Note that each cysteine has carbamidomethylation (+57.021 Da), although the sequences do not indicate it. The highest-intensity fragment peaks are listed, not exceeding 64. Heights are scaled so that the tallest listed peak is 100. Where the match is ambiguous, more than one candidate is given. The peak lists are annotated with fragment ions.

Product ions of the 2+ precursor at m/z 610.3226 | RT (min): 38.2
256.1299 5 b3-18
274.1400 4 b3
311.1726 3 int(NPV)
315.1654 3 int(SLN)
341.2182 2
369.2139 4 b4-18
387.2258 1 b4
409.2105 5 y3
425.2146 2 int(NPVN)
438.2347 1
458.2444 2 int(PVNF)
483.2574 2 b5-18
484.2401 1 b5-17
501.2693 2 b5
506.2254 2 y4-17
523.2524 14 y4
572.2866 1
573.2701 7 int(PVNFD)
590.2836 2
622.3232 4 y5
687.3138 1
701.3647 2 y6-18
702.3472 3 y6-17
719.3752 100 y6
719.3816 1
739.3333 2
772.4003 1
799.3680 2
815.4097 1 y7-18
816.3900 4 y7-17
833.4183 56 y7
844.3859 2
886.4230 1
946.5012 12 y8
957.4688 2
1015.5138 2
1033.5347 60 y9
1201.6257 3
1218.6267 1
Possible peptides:
#1 SVSLNPVNFDK (99%)
Mods: none | Theoretical neutral mass: 1218.6245 Da | Precursor error: +5.1 ppm | Matched intensity: 92% | Bonds covered: 7 of 10 | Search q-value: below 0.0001 | Measured neutral mass: 1218.631 Da

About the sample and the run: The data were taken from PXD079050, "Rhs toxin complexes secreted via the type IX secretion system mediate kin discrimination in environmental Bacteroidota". The sample under study is from Chryseobacterium nematophagum. Conditions of this sample: material: culture supernatant (secreted proteins); genotype: wild type; time: overnight culture; extract: TCA precipitation. The enzyme used for digestion was trypsin. Analysis was carried out on timsTOF HT.